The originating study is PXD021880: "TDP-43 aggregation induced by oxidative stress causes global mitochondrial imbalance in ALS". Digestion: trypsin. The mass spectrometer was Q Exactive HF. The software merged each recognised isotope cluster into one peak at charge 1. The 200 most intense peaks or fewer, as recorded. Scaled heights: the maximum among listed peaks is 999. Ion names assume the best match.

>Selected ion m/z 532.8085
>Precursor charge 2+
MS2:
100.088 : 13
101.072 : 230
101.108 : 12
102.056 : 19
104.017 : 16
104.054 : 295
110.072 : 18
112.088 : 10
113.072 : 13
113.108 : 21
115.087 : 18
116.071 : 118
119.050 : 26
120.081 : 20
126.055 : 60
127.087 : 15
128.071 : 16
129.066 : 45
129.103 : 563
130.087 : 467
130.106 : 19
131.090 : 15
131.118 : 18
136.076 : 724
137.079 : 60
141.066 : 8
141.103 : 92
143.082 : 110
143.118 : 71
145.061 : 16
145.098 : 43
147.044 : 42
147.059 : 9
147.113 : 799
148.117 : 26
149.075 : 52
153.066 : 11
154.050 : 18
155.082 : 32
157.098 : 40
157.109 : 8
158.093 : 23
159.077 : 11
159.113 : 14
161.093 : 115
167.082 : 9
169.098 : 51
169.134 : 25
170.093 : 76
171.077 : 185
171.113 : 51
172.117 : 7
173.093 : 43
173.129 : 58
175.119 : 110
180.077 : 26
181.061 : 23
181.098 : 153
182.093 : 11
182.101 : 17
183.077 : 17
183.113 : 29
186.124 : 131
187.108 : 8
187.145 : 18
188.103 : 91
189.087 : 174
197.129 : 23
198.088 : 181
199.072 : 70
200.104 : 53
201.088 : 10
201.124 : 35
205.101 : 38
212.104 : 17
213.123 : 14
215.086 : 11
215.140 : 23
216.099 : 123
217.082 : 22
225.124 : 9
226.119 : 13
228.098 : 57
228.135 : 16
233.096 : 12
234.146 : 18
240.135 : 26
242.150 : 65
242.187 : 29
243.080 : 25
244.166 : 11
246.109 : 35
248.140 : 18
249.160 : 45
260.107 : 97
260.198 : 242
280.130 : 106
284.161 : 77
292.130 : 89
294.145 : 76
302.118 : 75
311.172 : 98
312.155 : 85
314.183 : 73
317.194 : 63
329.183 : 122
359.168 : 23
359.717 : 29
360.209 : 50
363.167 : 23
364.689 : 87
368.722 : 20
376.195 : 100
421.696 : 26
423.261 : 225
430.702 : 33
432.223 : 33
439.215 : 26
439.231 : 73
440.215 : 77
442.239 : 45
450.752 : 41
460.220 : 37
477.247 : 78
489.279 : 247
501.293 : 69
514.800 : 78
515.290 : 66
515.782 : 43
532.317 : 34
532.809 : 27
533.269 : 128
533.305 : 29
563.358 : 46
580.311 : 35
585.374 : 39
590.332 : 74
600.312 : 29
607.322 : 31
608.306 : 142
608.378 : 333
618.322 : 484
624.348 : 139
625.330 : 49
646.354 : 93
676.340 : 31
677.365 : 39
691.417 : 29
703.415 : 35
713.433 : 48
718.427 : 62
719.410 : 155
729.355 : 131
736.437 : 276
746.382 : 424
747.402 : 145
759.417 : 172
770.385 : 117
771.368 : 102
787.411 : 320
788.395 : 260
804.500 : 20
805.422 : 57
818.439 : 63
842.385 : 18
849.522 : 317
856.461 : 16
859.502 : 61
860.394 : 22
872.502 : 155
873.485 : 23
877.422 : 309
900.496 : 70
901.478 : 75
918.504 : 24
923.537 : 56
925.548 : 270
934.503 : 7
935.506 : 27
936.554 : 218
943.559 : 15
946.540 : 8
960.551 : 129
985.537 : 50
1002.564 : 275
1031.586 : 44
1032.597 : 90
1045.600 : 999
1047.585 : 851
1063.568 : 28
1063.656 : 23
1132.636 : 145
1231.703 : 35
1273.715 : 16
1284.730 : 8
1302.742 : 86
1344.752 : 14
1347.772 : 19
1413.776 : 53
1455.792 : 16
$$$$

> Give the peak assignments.
147.113	y1
260.198	y2
423.261	y3
608.378	y4
736.437	y5
368.722	y5(2+)
849.522	y6
936.554	y7
216.099	b2
329.183	b3
805.422	b6
918.504	b7
129.103	y1-H2O
130.087	y1-NH3
242.187	y2-H2O
719.410	y5-NH3
360.209	y5-NH3(2+)
198.088	b2-H2O
199.072	b2-NH3
311.172	b3-H2O
312.155	b3-NH3
439.231	b4-H2O
440.215	b4-NH3
624.348	b5-H2O
625.330	b5-NH3
787.411	b6-H2O
788.395	b6-NH3
900.496	b7-H2O
901.478	b7-NH3
450.752	b7-H2O(2+)
101.072	a1
188.103	a2
532.809	precursor(2+)
477.247	int. QK[Carbamidomethyl]Y
590.332	int. IQK[Carbamidomethyl]Y
101.108	immonium K
136.076	immonium Y
130.106	y1-H2O M+1
131.090	y1-NH3 M+1
137.079	immonium Y M+1
148.117	y1 M+1

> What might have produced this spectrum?
QSIQK[Carbamidomethyl]YIK
Estimated confidence: 90%

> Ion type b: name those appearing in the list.
b2, b3, b6 and b7.